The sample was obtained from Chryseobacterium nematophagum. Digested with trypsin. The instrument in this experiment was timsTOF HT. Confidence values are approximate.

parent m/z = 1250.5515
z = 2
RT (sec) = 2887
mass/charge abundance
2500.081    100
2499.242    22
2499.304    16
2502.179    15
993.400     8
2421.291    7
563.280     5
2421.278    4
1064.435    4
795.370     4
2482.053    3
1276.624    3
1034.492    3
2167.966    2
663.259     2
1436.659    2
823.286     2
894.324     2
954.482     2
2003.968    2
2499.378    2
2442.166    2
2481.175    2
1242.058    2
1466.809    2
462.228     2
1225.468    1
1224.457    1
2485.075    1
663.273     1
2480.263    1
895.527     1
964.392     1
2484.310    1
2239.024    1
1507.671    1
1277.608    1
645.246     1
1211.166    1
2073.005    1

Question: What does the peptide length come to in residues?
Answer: 23 residues.

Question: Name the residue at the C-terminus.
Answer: Arginine [R].

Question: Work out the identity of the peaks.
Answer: y4+ at 462.228 | y5+ +T at 563.280 | y7+ +TM at 795.370 | y12+ at 1276.624 | y13+ +C(+57.02) at 1436.659 | y14+ +A at 1507.671 | y20+ at 2167.966 | y21+ +A at 2239.024 | b6+ at 663.259 | b7+ +C(+57.02) at 823.286 | b8+ +A at 894.324 | b9+ +V at 993.400 | b10+ +A at 1064.435 | b11+ +C(+57.02) at 1224.457 | b6-H2O+ at 645.246 | precursor+ at 2500.081 | b11+ M+1 at 1225.468

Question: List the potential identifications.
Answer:
1. C(+57.02)TAC(+57.02)GLC(+57.02)AVAC(+57.02)PAEAITMTASER [99%]